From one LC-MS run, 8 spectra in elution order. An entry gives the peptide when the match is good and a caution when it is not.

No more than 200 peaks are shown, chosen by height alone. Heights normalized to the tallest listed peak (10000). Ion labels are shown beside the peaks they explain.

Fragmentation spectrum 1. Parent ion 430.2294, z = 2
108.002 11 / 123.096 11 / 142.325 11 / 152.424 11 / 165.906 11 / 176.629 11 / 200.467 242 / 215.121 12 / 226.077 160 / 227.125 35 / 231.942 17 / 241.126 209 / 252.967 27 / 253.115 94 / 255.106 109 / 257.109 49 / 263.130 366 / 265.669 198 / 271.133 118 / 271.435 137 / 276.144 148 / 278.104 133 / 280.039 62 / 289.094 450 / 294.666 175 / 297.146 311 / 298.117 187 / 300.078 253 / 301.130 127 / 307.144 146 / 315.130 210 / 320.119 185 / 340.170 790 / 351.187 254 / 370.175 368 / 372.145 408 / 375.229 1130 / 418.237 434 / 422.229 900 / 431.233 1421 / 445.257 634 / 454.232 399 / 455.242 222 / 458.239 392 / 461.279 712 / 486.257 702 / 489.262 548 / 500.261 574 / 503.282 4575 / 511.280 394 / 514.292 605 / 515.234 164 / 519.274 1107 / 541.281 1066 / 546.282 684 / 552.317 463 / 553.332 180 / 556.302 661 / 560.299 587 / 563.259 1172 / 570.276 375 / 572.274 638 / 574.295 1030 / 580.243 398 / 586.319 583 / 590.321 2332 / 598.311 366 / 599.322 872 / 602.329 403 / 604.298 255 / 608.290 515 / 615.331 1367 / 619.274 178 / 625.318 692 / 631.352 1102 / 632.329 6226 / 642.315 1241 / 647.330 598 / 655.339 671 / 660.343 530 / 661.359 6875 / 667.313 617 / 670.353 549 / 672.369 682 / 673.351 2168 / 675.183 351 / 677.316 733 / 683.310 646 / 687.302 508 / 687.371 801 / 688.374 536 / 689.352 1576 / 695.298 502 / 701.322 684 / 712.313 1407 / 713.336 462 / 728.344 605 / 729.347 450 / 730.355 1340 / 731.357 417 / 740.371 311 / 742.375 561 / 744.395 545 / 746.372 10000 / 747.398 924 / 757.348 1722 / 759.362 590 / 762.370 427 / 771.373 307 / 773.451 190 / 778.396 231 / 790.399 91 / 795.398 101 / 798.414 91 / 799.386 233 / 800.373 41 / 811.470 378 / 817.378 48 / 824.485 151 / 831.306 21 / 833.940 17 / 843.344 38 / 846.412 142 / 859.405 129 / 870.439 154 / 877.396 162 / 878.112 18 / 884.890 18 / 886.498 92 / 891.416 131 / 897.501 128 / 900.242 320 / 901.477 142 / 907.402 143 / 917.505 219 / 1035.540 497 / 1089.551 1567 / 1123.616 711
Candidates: no confident match

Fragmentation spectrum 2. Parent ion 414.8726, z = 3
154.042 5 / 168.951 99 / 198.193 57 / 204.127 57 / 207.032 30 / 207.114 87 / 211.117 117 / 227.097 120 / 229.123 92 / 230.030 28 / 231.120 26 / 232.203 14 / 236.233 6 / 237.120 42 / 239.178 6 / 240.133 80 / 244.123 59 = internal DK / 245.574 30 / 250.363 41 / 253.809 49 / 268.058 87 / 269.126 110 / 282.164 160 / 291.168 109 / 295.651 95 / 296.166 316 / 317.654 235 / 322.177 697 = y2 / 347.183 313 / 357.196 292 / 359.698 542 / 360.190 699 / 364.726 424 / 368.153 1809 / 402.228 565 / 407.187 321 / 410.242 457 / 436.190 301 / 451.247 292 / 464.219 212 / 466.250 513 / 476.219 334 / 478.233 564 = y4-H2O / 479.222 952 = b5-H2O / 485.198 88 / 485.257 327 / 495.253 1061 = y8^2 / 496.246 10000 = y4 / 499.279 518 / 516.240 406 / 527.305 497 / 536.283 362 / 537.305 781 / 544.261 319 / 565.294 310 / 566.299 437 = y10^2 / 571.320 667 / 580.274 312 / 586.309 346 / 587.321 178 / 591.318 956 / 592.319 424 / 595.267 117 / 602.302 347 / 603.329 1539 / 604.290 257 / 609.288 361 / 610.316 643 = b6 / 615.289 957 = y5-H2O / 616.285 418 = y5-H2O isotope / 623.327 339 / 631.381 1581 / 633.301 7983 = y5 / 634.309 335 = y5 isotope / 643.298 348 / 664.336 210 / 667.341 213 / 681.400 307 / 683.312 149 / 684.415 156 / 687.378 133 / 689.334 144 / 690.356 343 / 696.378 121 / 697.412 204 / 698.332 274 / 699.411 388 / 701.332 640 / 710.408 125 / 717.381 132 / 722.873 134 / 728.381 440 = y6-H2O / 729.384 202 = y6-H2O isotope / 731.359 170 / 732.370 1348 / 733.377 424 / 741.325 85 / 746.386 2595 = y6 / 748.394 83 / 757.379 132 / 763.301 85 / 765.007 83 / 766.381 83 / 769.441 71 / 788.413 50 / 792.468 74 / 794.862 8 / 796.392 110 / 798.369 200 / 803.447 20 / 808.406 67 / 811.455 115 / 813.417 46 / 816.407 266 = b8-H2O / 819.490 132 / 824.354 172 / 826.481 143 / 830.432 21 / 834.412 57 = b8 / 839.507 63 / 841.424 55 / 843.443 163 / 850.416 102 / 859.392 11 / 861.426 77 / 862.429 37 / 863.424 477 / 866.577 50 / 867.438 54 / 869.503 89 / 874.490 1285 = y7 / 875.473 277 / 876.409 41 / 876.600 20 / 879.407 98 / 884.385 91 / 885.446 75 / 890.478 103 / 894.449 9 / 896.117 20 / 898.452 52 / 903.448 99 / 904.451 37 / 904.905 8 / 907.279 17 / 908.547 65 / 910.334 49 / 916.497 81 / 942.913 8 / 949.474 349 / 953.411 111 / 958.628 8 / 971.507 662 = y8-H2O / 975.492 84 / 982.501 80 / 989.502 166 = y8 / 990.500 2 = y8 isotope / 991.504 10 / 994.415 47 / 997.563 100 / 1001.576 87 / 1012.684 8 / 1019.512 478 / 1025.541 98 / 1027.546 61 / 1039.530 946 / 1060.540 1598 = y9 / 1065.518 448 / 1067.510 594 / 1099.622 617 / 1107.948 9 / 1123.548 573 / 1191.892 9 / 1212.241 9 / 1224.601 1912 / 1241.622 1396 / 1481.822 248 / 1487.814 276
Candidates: {"(pyro)-QAADKIHSSFR": "near certain"}
Intensity explained: 45%
Protein match: Plasminogen activator inhibitor 2 (SERPINB2, P05120)
Species: Homo sapiens
Order taken from the database: F10-R11

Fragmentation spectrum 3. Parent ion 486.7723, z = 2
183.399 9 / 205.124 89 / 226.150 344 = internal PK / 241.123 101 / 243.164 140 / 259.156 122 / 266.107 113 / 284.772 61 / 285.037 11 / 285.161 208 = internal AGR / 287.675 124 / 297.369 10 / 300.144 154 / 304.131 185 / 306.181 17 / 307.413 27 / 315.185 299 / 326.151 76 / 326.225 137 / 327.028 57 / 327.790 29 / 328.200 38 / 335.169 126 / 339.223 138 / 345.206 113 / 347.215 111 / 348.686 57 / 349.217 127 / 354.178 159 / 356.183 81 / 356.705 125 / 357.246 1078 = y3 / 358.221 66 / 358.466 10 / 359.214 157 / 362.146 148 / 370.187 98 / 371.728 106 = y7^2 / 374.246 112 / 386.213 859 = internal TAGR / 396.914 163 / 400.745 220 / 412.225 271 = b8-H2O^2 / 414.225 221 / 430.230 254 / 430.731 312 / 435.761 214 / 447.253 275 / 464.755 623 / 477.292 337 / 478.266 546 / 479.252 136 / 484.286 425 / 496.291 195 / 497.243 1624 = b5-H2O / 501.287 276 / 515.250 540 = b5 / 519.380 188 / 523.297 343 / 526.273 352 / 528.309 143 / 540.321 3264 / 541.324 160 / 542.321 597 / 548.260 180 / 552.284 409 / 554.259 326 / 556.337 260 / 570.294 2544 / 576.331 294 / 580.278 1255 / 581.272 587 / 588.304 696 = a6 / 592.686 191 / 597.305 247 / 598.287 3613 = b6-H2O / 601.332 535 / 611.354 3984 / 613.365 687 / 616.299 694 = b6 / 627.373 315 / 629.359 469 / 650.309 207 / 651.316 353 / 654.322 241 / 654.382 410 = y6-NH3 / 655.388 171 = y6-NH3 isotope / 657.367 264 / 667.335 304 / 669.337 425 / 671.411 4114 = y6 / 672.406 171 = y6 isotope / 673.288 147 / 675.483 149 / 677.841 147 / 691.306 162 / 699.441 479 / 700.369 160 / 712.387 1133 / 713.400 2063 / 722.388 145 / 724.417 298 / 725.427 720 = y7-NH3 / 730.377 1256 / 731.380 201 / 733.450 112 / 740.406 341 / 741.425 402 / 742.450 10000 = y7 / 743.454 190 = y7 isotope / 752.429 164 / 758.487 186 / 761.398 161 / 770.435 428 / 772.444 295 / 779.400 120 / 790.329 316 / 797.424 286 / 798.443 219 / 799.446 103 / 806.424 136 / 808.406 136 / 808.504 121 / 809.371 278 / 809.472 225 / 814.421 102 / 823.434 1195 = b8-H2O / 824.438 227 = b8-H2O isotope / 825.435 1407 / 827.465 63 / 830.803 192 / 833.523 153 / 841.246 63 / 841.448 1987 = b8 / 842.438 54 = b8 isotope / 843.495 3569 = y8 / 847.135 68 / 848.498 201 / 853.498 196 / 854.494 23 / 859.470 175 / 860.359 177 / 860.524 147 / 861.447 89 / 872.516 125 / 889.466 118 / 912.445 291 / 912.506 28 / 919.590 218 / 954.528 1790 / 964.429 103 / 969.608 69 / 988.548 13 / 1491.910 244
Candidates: {"ETAGRTPKL": "very likely"}
Intensity explained: 43%
Protein match: Lymphocyte-specific protein 1 (LSP1, P33241)
Species: Homo sapiens
Order taken from the database: G4-R5, P7-K8

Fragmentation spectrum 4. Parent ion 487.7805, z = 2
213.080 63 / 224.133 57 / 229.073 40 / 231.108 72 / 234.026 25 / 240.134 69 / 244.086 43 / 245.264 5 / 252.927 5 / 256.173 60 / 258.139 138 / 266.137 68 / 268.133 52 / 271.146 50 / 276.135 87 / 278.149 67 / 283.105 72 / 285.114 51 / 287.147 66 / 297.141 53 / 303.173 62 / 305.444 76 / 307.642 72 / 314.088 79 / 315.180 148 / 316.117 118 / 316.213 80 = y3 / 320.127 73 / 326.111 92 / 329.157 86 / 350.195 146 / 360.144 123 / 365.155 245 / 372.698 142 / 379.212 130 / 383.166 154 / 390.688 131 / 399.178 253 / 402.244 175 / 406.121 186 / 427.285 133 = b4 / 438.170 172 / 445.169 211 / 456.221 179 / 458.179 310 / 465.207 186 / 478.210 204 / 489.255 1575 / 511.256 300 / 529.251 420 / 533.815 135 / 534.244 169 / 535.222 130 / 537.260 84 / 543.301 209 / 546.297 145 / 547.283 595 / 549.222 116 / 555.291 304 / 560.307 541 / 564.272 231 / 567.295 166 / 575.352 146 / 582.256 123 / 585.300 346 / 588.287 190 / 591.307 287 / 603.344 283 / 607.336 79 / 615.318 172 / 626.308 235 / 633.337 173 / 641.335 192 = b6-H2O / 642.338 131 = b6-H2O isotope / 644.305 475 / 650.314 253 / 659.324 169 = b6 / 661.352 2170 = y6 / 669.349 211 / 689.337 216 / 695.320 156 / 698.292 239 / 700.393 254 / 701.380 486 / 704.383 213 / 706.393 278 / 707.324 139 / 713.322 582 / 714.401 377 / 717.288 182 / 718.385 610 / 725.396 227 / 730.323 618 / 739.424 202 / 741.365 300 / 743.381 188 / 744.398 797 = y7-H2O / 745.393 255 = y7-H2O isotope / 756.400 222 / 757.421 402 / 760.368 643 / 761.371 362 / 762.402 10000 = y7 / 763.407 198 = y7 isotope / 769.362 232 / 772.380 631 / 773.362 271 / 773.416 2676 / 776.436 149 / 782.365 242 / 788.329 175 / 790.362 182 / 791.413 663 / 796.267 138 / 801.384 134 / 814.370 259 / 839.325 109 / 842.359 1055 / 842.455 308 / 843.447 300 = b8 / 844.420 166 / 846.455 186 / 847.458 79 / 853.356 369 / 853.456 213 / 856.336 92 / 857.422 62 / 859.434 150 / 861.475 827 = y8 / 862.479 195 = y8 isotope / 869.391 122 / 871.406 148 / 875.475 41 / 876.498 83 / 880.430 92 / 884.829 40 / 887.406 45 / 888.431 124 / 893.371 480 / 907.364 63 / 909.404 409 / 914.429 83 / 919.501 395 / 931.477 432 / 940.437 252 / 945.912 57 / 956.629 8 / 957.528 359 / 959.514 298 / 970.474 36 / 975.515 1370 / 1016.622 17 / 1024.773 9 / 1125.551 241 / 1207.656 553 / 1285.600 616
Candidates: {"LVTLECLAL": "likely"}

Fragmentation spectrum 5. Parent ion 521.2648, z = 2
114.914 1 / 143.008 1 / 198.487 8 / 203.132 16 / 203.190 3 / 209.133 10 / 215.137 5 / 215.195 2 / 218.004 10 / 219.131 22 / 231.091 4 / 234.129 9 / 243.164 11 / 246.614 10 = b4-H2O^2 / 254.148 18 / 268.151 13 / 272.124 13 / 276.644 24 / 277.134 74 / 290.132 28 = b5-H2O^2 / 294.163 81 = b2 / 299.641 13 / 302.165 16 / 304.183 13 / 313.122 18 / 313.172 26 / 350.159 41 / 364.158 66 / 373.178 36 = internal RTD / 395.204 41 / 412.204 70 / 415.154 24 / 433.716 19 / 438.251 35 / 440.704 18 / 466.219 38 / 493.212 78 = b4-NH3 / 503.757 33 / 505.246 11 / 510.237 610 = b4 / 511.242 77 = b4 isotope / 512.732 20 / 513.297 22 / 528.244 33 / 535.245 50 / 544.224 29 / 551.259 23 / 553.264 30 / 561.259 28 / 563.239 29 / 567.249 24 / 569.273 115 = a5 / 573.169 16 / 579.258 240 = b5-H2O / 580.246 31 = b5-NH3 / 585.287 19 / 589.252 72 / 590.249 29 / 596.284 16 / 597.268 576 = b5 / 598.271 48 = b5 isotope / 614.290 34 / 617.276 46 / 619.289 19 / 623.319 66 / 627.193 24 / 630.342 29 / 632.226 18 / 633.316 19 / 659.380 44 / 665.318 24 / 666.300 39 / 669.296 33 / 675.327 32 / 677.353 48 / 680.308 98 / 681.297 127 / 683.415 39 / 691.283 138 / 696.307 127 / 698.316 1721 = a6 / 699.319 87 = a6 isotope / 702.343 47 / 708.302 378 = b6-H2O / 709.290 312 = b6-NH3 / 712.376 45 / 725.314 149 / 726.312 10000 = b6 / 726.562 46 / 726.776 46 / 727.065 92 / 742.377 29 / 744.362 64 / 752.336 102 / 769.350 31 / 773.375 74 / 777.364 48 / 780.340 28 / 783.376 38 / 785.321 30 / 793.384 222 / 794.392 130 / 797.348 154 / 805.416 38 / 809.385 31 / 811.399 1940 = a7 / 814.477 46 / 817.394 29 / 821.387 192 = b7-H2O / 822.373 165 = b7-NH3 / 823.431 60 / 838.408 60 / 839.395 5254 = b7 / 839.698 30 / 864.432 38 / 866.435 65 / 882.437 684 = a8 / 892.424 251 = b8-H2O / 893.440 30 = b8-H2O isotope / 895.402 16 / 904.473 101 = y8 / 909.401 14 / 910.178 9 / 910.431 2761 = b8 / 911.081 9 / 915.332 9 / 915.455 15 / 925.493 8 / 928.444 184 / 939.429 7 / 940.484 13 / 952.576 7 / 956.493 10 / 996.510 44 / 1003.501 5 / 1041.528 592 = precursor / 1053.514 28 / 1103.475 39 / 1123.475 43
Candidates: {"HRTDSEIAL": "near certain"}
Intensity explained: 86%
Protein match: Coatomer subunit zeta-1 (COPZ1, P61923)
Species: Homo sapiens
Order taken from the database: T3-D4

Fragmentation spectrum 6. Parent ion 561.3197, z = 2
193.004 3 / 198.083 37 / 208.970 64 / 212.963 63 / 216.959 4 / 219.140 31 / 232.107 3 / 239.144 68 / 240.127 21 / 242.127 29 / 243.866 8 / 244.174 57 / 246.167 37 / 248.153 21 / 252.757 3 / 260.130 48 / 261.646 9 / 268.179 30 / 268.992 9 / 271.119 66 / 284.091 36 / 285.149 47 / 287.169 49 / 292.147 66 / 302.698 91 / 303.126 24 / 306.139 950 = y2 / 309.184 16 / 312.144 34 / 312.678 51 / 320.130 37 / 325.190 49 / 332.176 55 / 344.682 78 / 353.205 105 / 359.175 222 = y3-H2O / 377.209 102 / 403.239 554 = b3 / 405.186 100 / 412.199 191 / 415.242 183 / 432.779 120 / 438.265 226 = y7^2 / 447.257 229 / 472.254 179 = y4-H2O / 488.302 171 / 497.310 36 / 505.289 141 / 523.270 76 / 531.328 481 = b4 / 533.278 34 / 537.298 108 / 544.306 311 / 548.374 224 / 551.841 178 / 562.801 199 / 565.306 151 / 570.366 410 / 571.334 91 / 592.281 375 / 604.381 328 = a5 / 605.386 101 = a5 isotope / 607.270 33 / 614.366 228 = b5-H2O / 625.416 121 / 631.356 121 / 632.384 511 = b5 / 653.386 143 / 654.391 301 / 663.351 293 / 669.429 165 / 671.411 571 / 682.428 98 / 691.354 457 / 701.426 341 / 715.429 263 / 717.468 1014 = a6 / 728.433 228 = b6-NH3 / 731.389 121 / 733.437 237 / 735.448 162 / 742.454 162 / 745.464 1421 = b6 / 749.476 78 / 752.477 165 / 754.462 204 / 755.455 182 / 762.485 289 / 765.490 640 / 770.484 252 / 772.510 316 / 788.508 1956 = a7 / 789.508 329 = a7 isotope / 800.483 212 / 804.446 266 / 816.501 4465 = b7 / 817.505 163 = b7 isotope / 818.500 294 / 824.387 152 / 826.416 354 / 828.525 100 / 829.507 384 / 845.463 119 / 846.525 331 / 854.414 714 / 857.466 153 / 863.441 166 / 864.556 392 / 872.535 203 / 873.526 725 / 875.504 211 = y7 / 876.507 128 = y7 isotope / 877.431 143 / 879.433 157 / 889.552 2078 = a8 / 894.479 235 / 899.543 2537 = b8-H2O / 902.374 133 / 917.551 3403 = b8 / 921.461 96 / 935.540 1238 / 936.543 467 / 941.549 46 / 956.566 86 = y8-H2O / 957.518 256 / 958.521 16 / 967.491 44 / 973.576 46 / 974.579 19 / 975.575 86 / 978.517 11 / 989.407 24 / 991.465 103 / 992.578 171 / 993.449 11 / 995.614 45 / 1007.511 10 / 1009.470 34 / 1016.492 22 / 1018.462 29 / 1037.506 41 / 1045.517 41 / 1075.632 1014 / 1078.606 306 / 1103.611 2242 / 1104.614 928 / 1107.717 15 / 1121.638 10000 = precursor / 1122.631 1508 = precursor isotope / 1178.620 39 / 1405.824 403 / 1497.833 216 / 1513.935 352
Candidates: {"FVRKTLATW": "very likely"}
Intensity explained: 58%
Protein match: Bcl-2-related ovarian killer protein (BOK, Q9UMX3)
Species: Homo sapiens
Order taken from the database: F1-V2

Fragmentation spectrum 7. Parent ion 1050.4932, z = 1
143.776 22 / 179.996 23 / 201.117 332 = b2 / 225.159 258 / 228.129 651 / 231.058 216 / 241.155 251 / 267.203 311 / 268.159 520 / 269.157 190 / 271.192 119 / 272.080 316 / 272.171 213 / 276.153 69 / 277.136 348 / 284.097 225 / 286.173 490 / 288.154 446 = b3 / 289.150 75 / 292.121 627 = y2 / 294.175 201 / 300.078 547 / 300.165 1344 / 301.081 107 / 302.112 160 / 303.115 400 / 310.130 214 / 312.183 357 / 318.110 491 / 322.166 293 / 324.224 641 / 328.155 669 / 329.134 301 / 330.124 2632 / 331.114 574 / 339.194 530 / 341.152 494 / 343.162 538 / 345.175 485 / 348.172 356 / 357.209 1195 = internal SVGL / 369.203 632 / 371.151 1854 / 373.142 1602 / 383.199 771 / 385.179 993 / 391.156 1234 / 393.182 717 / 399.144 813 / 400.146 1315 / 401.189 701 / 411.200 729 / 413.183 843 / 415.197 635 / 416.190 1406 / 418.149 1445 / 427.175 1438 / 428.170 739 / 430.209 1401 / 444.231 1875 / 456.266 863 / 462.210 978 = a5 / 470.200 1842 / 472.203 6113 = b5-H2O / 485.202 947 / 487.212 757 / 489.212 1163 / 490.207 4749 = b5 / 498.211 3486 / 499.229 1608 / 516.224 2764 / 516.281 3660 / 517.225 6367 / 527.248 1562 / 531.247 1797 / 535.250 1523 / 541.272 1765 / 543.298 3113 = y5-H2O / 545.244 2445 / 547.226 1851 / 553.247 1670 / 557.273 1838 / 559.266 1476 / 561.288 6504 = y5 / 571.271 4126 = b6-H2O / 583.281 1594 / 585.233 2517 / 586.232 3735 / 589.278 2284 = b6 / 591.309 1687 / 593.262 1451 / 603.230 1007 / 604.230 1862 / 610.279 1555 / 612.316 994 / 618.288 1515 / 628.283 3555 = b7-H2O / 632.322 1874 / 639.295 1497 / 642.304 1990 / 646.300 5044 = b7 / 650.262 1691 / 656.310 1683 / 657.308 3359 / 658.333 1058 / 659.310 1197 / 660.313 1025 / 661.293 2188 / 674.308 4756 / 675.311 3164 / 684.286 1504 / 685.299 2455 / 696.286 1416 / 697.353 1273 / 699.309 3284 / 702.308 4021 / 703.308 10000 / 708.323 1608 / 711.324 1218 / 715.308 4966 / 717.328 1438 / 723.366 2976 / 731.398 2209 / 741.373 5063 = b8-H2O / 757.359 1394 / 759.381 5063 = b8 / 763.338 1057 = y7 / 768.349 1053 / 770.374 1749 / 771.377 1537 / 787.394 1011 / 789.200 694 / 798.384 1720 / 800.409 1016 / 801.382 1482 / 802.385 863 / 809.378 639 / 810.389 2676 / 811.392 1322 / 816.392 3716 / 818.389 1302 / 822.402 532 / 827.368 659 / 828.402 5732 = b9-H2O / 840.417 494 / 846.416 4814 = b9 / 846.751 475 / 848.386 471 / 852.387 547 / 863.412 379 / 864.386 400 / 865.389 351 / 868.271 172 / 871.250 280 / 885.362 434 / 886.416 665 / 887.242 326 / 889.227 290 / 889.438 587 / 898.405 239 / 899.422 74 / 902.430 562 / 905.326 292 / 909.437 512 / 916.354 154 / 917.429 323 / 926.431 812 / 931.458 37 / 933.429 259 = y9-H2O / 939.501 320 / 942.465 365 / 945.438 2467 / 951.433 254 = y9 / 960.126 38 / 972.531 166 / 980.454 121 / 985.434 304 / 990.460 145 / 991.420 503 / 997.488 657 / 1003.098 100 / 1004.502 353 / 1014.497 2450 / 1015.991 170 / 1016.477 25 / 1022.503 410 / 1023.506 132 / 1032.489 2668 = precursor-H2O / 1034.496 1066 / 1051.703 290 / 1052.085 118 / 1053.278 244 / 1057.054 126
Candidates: {"VTSDSVGLSW": "very likely"}
Intensity explained: 24%
Protein match: Tenascin-X (TNXB, P22105)
Species: Homo sapiens
Order taken from the database: D4-S5

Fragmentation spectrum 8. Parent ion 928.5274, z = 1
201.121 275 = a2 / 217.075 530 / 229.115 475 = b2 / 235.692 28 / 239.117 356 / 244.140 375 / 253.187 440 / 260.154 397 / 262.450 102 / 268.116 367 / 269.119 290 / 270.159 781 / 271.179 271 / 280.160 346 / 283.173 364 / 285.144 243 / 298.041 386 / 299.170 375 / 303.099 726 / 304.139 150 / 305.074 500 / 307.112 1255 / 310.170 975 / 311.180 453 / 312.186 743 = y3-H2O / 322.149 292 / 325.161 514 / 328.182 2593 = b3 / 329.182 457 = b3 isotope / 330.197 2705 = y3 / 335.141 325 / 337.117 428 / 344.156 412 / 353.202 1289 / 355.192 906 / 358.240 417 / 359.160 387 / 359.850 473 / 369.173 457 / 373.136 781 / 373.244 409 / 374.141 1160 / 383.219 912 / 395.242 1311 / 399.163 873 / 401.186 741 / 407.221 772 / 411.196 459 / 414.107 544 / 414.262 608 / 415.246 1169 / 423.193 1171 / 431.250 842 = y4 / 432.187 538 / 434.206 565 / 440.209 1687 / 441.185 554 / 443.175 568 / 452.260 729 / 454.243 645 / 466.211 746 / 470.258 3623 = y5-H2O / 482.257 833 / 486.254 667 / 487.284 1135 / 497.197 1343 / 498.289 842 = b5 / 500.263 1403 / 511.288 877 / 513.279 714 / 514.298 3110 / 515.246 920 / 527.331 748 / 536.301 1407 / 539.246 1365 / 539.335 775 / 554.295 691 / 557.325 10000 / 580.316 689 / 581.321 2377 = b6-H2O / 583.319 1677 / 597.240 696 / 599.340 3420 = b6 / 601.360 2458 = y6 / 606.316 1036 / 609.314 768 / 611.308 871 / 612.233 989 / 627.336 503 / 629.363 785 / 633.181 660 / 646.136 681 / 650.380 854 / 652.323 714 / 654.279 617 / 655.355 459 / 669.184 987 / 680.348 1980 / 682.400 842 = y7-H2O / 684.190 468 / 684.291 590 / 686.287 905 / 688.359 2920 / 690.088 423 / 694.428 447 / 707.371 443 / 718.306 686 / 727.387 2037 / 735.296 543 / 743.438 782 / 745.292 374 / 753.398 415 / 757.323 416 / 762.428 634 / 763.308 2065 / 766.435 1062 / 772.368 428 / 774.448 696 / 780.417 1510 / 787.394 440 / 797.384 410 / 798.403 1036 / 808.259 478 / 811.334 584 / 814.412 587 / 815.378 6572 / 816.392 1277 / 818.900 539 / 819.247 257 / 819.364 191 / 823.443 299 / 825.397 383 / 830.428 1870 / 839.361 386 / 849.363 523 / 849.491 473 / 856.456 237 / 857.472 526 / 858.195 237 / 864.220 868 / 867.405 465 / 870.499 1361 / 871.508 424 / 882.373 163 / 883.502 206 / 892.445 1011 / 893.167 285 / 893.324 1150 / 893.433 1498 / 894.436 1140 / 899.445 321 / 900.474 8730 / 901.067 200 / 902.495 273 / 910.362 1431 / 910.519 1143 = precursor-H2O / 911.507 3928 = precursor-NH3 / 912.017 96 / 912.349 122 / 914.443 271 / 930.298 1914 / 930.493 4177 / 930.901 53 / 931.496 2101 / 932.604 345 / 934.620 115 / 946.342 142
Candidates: {"EVVIGTPTL": "very likely"}
Intensity explained: 16%
Protein match: ATPase family gene 2 protein homolog B (AFG2B, Q9BVQ7)
Species: Homo sapiens
Order taken from the database: E1-V2, I4-G5, P7-L9

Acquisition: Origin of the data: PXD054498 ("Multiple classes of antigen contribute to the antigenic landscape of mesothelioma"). Organism(s): Homo sapiens. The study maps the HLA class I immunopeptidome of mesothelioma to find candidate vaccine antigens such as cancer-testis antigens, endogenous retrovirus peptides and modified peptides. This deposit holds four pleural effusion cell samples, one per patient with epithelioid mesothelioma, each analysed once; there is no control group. Sample conditions: material: pleural effusion cells; clinical group: epithelioid malignant pleural mesothelioma; extract: HLA class I peptides (W6/32 immunoprecipitation). The peptides went into the measurement without being digested by a protease. Spectra from Bruker Daltonics timsTOF series.